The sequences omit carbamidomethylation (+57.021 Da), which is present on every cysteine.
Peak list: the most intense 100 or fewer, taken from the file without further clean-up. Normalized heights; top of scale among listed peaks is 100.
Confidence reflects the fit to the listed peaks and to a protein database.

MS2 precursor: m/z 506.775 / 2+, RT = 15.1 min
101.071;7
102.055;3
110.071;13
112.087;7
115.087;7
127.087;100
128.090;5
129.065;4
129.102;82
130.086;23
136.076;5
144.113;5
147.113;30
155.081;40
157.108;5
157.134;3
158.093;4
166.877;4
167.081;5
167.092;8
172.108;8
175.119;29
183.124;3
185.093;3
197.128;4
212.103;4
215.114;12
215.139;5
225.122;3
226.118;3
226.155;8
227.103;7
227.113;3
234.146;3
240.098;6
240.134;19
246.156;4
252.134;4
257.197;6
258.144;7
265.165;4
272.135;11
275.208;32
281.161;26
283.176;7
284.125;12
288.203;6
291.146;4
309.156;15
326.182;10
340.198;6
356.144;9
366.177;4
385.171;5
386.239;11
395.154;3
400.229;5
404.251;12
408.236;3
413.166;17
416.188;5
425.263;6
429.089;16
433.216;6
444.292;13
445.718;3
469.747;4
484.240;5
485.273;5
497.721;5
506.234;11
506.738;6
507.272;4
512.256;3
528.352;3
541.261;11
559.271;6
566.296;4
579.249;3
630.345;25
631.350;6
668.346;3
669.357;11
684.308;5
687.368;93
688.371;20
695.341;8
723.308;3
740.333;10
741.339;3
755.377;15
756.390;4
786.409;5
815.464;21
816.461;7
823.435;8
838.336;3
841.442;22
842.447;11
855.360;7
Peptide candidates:
1. (+43.01)-GPKGPEEKK (near certain, 99%)
Modified residues: carbamylation on the N-terminus
Molecular formula: C43H73N13O15
Calculated monoisotopic mass: 1011.5349 Da
Intensity explained: 42%
Bond coverage: 6 of 8
Peaks accounted for:
| m/z | ion |
|---|---|
| 147.113 | y1 |
| 275.208 | y2 |
| 404.251 | y3 |
| 630.345 | y5 |
| 687.368 | y6 |
| 815.464 | y7 |
| 408.236 | y7(2+) |
| 326.182 | b3 |
| 129.102 | y1-H2O |
| 130.086 | y1-NH3 |
| 257.197 | y2-H2O |
| 386.239 | y3-H2O |
| 258.144 | y4-H2O(2+) |
| 669.357 | y6-H2O |
| 309.156 | b3-NH3 |
| 366.177 | b4-NH3 |
| 283.176 | int PKG |
| 284.125 | int GPE |
| 356.144 | int PEE |
| 413.166 | int GPEE |
| 484.240 | int PEEK |
| 102.055 | E immonium |
| 631.350 | y5 iso1 |
| 688.371 | y6 iso1 |
| 816.461 | y7 iso1 |

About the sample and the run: The analysed material came from Homo sapiens. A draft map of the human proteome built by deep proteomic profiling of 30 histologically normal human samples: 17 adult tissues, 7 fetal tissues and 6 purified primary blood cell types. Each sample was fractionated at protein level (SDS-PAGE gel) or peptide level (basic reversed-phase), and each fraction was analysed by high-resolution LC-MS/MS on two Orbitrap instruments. Digestion was done with trypsin. Ions fragmented via HCD.